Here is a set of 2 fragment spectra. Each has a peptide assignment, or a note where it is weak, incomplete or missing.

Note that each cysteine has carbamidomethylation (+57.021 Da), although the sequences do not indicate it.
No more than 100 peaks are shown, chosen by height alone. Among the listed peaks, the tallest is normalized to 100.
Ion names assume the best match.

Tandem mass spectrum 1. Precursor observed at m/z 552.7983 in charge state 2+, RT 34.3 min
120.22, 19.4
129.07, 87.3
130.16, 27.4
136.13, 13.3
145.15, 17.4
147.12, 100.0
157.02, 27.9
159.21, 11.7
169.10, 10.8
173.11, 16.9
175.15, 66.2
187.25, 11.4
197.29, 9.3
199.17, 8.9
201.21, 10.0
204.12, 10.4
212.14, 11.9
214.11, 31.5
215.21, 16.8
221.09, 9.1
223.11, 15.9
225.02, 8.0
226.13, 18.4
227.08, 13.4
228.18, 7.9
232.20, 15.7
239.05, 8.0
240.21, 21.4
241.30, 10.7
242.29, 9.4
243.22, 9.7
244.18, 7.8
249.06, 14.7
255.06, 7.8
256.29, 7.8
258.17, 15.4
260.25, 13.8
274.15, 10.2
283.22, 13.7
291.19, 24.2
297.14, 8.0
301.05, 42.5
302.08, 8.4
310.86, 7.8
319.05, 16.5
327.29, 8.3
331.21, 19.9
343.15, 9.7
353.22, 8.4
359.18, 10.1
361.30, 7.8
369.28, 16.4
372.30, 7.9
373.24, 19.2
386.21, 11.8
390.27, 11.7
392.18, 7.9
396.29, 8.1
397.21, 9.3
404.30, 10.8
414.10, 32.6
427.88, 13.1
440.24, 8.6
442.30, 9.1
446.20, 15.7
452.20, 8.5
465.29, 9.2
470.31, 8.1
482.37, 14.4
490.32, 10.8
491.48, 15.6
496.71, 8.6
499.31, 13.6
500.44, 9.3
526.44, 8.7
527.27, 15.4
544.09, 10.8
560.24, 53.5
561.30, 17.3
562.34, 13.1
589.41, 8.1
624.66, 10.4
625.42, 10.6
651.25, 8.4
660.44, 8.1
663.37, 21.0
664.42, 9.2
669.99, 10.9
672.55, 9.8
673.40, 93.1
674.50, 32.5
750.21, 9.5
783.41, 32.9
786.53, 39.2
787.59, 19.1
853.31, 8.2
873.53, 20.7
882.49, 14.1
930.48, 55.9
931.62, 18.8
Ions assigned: no assignments
Possible identities: unknown
Observed mass: 1103.582 Da

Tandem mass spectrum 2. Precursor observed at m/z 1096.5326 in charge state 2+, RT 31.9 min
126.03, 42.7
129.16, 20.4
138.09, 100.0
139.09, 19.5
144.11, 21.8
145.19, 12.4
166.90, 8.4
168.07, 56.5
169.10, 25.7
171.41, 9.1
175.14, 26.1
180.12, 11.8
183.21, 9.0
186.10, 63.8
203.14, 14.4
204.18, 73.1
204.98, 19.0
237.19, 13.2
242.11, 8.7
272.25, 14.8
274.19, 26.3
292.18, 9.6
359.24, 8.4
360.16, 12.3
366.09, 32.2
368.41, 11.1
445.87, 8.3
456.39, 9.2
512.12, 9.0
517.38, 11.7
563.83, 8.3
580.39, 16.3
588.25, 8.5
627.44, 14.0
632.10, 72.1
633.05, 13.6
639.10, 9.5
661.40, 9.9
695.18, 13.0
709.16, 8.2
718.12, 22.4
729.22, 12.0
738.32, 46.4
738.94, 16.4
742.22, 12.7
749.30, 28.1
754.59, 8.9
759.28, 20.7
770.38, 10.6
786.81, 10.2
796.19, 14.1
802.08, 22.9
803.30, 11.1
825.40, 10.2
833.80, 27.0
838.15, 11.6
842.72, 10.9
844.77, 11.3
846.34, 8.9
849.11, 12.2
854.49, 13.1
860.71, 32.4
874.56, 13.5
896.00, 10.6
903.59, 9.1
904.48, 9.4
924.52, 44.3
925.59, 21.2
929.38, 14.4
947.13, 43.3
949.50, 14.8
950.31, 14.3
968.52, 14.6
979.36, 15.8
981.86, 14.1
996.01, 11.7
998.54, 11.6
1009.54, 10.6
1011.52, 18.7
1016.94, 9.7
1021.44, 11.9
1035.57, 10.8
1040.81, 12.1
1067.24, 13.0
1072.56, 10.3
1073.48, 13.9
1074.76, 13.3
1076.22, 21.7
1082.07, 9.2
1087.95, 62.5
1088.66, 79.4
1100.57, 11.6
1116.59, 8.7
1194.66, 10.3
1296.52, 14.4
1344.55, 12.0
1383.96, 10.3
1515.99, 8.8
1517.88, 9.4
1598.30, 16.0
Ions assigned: no assignments
Possible identities: not identified
Observed mass: 2191.051 Da

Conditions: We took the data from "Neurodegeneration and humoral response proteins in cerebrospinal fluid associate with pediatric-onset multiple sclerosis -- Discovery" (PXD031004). In terms of species, the sample is from Homo sapiens. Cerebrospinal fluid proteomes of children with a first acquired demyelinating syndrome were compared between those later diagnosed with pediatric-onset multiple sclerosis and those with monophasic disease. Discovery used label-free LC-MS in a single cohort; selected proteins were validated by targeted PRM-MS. CSF reduced (DTT), alkylated (IAA), trypsin digested, RapiGest removed; nano LC C18 90 min gradient, Orbitrap Fusion data-dependent acquisition (Top Speed, HCD), label-free quantification. Proteins were proteolysed with trypsin. Instrument | Orbitrap Fusion. Fragments were measured at unit resolution, so match them within 0.5 m/z.